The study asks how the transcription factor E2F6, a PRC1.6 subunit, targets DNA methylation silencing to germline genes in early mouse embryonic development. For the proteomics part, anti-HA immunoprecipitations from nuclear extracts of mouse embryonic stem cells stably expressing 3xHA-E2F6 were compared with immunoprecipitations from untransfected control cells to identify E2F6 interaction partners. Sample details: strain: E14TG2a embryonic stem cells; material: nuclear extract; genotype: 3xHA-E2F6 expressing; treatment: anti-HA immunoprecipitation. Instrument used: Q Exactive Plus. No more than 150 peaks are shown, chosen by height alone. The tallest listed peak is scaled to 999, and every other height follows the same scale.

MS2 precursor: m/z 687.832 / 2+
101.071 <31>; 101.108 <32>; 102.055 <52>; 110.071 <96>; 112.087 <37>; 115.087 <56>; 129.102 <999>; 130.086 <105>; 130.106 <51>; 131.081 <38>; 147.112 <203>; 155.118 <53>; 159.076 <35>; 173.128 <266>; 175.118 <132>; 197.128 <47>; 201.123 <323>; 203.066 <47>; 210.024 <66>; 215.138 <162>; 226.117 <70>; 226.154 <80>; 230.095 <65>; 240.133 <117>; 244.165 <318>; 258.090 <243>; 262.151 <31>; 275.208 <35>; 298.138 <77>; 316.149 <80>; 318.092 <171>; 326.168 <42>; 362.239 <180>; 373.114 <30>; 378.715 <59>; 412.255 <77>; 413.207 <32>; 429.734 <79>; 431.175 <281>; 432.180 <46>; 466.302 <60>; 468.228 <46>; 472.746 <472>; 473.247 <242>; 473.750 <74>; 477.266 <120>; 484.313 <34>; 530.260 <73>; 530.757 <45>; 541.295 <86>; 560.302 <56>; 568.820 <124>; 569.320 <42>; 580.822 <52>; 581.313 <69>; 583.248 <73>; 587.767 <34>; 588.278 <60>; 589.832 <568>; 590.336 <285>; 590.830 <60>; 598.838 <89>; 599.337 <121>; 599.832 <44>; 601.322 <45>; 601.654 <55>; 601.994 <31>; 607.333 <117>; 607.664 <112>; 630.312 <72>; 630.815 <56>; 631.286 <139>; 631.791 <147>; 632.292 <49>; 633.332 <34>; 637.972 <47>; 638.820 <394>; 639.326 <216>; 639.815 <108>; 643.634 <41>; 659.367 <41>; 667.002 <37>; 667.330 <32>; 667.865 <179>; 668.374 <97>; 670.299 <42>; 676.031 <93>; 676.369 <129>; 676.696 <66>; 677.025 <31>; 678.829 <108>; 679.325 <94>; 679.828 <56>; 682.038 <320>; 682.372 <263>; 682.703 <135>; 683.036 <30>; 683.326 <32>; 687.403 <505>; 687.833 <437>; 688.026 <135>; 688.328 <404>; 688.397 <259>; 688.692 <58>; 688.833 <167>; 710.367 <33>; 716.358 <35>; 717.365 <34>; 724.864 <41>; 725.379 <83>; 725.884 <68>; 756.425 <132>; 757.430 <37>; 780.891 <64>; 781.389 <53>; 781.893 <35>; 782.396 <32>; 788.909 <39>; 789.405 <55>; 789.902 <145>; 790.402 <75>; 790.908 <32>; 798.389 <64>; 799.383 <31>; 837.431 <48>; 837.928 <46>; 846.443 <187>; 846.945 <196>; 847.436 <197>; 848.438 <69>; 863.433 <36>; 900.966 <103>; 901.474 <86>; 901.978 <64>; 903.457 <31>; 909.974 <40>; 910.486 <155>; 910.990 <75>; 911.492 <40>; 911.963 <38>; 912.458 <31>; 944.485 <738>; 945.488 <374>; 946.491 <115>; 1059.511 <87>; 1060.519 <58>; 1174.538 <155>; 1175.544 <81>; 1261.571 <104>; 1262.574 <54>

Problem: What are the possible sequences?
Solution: {"LSDDPC(+57.02)PIDSKK": "99%"}

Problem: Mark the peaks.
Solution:
147.112: y1
275.208: y2
362.239: y3
477.266: y4
847.436: y7
944.485: y8
472.746: y8++
1059.511: y9
530.260: y9++
1174.538: y10
587.767: y10++
1261.571: y11
631.286: y11++
201.123: b2
316.149: b3
431.175: b4
129.102: y1-H2O
130.086: y1-NH3
298.138: b3-H2O
173.128: a2
678.829: prec-H2O++
687.833: prec++
318.092: internal-SDD
326.168: internal-PID
373.114: internal-DPC(+57.02)
413.207: internal-PIDS
468.228: internal-PC(+57.02)PI
541.295: internal-PIDSK
583.248: internal-PC(+57.02)PID
101.108: imm. K
130.106: y1-H2O 13C
432.180: b4 13C
473.247: y8++ 13C
473.750: y8++ 13C2
530.757: y9++ 13C
631.791: y11++ 13C
632.292: y11++ 13C2
679.325: prec-H2O++ 13C
679.828: prec-H2O++ 13C2
688.328: prec++ 13C
688.833: prec++ 13C2
848.438: y7 13C
945.488: y8 13C
946.491: y8 13C2
1060.519: y9 13C
1175.544: y10 13C
1262.574: y11 13C

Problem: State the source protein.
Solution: Mediator of RNA polymerase II transcription subunit 14 (Med14, A2ABV5), residues 622 to 633.

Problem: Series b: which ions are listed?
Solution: b2, b3 and b4.

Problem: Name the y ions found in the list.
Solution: y1, y2, y3, y4, y7, y8, y9, y10 and y11.

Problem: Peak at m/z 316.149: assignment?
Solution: m/z 316.149 is identified as b3, representing the first 3 residues (LSD), charge 1+.